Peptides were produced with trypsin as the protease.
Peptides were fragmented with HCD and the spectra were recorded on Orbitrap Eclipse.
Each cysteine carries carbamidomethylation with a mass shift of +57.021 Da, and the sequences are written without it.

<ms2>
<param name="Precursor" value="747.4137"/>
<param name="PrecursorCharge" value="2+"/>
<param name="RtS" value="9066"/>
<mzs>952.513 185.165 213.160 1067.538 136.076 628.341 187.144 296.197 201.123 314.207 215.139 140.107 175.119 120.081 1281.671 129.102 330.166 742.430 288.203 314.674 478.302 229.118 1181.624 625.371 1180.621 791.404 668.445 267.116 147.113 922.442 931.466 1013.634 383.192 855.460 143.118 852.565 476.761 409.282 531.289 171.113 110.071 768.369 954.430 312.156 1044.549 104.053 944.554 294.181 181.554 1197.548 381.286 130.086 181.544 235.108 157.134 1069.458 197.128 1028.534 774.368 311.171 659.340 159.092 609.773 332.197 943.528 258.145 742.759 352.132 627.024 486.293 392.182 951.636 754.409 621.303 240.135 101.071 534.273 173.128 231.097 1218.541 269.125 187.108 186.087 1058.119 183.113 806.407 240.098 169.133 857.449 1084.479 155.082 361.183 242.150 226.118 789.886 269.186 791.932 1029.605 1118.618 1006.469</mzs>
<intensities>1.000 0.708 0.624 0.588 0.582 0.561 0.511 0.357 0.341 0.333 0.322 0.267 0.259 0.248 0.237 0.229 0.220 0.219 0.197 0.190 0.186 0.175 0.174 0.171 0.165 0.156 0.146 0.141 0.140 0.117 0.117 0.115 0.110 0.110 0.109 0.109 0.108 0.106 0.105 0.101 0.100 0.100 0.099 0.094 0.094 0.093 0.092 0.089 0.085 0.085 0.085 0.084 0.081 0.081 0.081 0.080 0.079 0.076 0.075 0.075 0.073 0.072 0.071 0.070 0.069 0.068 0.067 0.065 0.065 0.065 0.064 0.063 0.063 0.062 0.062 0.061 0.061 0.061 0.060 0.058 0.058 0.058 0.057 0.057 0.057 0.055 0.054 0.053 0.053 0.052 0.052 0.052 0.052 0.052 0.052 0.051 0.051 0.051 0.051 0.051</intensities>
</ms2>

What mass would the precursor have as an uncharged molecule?
Neutral mass: 1492.813 Da; formula: (m/z − 1.00728) × 2.

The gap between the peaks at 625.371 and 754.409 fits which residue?
gap=129.038; residue=glutamate (E); residue mass=129.043

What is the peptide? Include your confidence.
  VLTIDPTEFK[Propionyl]FK 90%

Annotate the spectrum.
120.081 (immonium F) | 129.102 (y(1)-H2O) | 130.086 (y(1)-NH3) | 147.113 (y(1)) | 185.165 (a(2)) | 213.160 (b(2)) | 294.181 (y(2)) | 296.197 (b(3)-H2O) | 312.156 (internal TID-H2O) | 314.207 (b(3)) | 330.166 (internal TID) | 409.282 (b(4)-H2O) | 476.761 (y(7)++) | 478.302 (y(3)) | 534.273 (y(8)++) | 625.371 (y(4)) | 659.340 (internal PTEFK[Propionyl]) | 754.409 (y(5)) | 806.407 (internal PTEFK[Propionyl]F) | 855.460 (y(6)) | 952.513 (y(7)) | 1067.538 (y(8)) | 1180.621 (y(9)) | 1181.624 (y(9) M+1) | 1281.671 (y(10))

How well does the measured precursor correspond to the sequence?
Error in ppm: -3.3 (calculated m/z 747.4161).

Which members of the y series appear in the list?
y1, y2, y3, y4, y5, y6, y7, y8, y9 and y10.